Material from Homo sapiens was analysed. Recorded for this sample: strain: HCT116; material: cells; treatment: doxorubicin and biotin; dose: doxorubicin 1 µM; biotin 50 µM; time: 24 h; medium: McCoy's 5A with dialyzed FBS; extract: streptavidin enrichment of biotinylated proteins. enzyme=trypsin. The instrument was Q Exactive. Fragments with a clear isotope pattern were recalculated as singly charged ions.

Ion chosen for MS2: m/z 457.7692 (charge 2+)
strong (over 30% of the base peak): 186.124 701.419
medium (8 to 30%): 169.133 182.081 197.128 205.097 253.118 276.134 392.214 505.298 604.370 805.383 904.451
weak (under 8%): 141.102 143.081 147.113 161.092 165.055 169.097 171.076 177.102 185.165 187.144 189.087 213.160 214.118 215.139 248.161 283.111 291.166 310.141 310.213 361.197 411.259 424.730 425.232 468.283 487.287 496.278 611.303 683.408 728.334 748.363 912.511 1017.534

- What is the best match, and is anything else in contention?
  NVPVITGSK
Reliability: 99%

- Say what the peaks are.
  147.11 = y1, 169.13 = internal-VP-CO, 185.17 = internal-VI-CO, 186.12 = a2, 187.14 = internal-IT-CO, 197.13 = internal-VP, 213.16 = internal-VI, 214.12 = b2, 215.14 = internal-IT, 291.17 = y3, 310.21 = internal-PVI, 392.21 = y4, 411.26 = internal-PVIT, 468.28 = internal-PVITG, 487.29 = y5-H2O, 505.30 = y5, 604.37 = y6, 683.41 = y7-H2O, 701.42 = y7

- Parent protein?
  Prohibitin 1 (PHB1, P35232), residues 75 to 83.

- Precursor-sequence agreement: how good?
  Since the calculated m/z is 457.7689, the error works out to +0.6 ppm.

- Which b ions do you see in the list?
  b2.

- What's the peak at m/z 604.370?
  The ion y6 gives the peak at m/z 604.370; it corresponds to the last 6 residues (VITGSK), charge 1+.